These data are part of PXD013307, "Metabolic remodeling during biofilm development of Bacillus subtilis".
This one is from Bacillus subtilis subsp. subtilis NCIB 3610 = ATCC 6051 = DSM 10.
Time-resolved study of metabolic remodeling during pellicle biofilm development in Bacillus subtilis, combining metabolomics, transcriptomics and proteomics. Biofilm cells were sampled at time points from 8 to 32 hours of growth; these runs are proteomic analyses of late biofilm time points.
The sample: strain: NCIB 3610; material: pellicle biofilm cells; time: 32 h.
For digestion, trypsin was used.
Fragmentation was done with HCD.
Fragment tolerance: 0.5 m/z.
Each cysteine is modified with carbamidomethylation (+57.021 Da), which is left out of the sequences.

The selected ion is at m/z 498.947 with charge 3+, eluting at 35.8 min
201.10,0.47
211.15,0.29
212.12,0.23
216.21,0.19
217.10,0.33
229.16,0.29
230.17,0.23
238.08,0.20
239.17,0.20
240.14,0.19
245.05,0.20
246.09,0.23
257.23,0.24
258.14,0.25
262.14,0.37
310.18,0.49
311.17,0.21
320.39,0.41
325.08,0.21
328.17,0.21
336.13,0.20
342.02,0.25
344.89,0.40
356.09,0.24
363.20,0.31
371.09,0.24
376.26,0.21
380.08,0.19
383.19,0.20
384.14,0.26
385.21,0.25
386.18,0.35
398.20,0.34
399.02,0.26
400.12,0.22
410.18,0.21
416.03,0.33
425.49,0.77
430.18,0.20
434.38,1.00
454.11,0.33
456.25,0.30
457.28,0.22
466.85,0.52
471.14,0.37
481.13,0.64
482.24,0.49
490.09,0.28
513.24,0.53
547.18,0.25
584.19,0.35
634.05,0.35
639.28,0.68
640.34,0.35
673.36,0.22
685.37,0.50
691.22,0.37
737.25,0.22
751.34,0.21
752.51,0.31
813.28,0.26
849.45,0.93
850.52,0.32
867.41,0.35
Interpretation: LGAGTDIPIGSPIAGR
Match confidence: 0.90
Elemental formula: C65H111N19O21; Theoretical neutral mass: 1493.8202 Da; Backbone bonds with an ion: 5 of 15; Protein match: Dimodular nonribosomal peptide synthase (dhbF, P45745); Location: 1312-1327; Residues the ladder does not order: G2-I7, I9-S11, I13-R16
Explained peaks: y5²⁺ = 257.23; b8²⁺ = 363.20; y8²⁺ = 386.18; y4-H2O = 398.20; y4 = 416.03; y9²⁺ = 434.38; y5 = 513.24; y15²⁺ = 691.22; y9 = 867.41